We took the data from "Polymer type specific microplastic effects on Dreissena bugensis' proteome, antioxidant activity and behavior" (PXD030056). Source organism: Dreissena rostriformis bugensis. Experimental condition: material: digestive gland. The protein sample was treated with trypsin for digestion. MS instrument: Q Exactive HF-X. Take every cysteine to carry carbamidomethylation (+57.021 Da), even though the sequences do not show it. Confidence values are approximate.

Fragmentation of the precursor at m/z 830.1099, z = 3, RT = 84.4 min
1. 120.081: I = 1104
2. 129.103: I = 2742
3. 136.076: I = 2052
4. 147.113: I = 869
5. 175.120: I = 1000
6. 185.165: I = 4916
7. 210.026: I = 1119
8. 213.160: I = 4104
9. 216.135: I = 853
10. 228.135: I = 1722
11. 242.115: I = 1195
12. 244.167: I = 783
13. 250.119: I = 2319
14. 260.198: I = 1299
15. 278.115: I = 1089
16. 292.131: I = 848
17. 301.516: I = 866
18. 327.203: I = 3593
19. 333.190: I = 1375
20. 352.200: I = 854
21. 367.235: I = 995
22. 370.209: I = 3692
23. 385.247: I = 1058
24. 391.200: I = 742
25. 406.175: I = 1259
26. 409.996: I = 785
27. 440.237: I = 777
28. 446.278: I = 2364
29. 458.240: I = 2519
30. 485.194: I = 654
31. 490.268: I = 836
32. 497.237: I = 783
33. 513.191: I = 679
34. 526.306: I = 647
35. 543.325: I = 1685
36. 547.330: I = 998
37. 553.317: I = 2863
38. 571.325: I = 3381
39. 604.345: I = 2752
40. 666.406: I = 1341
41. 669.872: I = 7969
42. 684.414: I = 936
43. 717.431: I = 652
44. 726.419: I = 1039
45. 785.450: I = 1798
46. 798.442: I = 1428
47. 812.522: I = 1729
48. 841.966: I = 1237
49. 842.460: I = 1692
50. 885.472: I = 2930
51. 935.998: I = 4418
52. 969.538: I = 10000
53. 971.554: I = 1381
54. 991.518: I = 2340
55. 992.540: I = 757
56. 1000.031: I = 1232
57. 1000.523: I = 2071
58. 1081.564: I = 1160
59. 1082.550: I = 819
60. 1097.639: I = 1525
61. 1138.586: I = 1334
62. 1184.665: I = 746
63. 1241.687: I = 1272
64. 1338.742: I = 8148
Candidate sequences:
  VLNYQTSSGSLPGSKPSPLLETGR, probability 99%
Modifications: none | Error: +4.4 ppm | Share of listed intensity explained: 65% | Bond coverage: 16 of 23 | Measured neutral mass: 2487.308 Da | Residues the ladder does not order: V1-L2, G9-S10, P16-S17, P18-E21, T22-G23
Interpreted peaks: {"y1": 175.12, "y3": 333.19, "y7": 785.45, "y9": 969.54, "y10": 1097.64, "y11": 1184.67, "y12": 1241.69, "y13": 1338.74, "y13^2": 669.87, "y14^2": 726.42, "y16^2": 798.44, "y17^2": 841.97, "y18^2": 885.47, "y19^2": 936.00, "y20^2": 1000.03, "y21^2": 1081.56, "y22^2": 1138.59, "b2": 213.16, "b3": 327.20, "b4": 490.27, "y20-NH3^2": 991.52, "a2": 185.17, "int. SK": 216.14, "int. LN": 228.14, "int. PGS": 242.12, "int. NY-CO": 250.12, "int. NY": 278.12, "int. YQ": 292.13, "int. PGSK": 370.21, "int. LNY": 391.20, "int. NYQ": 406.18, "imm Y": 136.08}